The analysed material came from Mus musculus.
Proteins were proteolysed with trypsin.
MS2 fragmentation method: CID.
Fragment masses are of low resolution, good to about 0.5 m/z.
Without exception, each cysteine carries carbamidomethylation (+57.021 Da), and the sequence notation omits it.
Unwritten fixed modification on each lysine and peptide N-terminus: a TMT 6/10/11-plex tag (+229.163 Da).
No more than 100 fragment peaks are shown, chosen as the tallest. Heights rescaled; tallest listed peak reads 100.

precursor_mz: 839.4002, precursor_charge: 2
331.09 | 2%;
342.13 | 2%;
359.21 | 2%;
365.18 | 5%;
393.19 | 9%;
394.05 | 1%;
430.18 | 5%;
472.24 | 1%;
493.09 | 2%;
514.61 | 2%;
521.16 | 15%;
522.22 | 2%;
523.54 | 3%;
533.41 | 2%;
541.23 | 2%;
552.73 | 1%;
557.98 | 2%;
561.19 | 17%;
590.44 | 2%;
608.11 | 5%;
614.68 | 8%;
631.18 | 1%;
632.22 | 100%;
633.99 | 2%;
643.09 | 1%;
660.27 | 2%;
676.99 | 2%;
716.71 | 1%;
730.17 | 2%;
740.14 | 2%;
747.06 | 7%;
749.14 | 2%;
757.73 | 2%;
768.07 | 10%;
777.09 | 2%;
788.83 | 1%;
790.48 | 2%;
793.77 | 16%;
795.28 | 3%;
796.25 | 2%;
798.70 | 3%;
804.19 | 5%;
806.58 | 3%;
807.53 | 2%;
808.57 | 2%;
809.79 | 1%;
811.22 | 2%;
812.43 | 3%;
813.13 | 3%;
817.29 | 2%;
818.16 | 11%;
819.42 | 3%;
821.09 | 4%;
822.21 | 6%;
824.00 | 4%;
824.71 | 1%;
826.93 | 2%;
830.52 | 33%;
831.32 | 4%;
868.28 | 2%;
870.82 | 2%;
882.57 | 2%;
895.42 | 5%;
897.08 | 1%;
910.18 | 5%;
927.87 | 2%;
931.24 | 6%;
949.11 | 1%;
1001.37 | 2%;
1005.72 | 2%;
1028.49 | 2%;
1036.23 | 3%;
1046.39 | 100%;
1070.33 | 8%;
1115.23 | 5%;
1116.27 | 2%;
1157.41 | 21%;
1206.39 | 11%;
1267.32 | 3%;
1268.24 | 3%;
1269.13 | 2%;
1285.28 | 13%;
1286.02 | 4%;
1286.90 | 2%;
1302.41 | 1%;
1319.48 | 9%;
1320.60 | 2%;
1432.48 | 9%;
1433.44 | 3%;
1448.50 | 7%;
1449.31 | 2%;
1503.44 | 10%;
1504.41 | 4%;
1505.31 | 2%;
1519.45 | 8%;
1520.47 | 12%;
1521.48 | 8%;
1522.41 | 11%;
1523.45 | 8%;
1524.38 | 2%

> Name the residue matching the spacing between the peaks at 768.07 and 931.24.
The gap comes to 163.17. The residue that fits is tyrosine (Y), residue mass 163.06.

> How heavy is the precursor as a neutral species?
1676.786 Da, which is the difference m/z − 1.00728 multiplied by 2.

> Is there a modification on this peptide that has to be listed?
No, none.

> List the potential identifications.
YQSCYDCILAR (high, 99%)

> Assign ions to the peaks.
y3-NH3 342.13, b1 393.19, b1 isotope 394.05, b2 521.16, b2 isotope 522.22, b3 608.11, y5 632.22, b4 768.07, p-H2O²⁺ 830.52, y7 910.18, b5 931.24, b6 1046.39, y8 1070.33, y9 1157.41, b7 1206.39, y10-H2O 1267.32, y10 1285.28, b8 1319.48, b8 isotope 1320.60, b9 1432.48, b9 isotope 1433.44, b10 1503.44, b10 isotope 1504.41